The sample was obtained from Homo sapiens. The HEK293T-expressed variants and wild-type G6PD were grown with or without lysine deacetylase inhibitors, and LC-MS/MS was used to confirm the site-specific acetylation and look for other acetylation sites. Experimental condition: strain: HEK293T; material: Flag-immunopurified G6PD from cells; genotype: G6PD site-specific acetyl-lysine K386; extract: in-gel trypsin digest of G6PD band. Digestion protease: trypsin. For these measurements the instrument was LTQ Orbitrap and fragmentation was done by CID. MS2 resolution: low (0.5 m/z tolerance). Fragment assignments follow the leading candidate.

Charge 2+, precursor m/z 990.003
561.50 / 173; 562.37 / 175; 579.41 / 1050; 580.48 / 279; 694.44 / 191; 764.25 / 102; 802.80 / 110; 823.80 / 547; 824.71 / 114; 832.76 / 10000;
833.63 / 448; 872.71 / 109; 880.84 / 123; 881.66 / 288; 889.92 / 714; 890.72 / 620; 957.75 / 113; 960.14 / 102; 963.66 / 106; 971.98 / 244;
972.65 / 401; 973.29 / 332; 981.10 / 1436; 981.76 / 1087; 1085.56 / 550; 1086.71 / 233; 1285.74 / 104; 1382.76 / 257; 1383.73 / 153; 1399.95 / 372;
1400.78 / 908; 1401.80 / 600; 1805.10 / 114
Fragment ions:
| m/z | ion |
|---|---|
| 579.41 | y_4 |
| 694.44 | y_5 +D |
| 832.76 | y_13++ |
| 889.92 | y_14++ +N(+0.98) |
| 1285.74 | b_11 |
| 1400.78 | b_12 +D |
| 562.37 | y_4-NH3 |
| 1382.76 | b_12-H2O |
| 972.65 | a_9 |
| 981.10 | prec-H2O++ |
| 580.48 | y_4 iso1 |
| 1401.80 | b_12 iso1 |
Peptide call: LSN(+0.98)HISSLFREDQIYR - likely, 75% or none of these - long shot, 25%
Observed mass: 1977.991 Da